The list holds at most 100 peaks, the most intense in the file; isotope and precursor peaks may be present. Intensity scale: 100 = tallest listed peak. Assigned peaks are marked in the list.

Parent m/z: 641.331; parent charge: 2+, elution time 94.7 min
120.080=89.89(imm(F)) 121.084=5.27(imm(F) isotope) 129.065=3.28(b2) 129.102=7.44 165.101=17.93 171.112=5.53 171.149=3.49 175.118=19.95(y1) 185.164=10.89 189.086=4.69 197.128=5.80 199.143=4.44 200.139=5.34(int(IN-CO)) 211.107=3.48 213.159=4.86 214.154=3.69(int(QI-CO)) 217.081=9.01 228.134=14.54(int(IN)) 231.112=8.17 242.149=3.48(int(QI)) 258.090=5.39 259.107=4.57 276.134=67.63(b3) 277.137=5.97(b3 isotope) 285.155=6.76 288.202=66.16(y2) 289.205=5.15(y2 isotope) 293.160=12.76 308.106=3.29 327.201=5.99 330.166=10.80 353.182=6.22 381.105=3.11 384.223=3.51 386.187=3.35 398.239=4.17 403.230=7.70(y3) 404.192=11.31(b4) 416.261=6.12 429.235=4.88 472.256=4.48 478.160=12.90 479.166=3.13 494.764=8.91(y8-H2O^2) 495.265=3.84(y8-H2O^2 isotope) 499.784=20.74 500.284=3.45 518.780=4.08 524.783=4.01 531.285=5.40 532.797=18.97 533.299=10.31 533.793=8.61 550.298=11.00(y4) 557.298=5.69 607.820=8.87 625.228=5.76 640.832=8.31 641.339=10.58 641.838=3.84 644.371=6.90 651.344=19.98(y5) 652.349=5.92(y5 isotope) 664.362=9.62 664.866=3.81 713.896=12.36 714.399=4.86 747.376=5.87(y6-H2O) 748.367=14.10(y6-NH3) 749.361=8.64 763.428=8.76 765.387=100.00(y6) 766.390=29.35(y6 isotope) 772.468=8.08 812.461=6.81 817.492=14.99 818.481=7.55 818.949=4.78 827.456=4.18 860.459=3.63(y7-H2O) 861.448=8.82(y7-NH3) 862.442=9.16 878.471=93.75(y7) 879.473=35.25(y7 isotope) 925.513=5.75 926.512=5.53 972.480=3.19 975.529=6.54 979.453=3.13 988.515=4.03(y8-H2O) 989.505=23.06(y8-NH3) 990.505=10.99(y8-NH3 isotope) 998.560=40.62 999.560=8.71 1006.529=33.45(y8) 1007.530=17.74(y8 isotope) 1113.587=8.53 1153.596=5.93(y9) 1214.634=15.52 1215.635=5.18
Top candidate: GAFQINTFDLR (99%)
PTMs: none
Chemical formula: C58H88N16O17
Calculated monoisotopic mass: 1280.6513 Da
Intensity explained: 59%
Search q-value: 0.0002
Protein match: Lysosome-associated membrane glycoprotein 2 (LAMP2, P13473)
Protein's organism: Homo sapiens
Neutral mass: 1280.647 Da
Peptide ends: one end was not made by the enzyme
Residues the ladder does not order: G1-A2

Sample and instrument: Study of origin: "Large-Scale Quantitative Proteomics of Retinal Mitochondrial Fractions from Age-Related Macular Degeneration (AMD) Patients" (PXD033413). This one is from Homo sapiens. Conditions of this sample: material: retinal pigment epithelium, organelle-enriched fraction; clinical group: early AMD (Minnesota Grading System stage 2). Proteins were subjected to digestion with trypsin. Spectra from Orbitrap Fusion Lumos.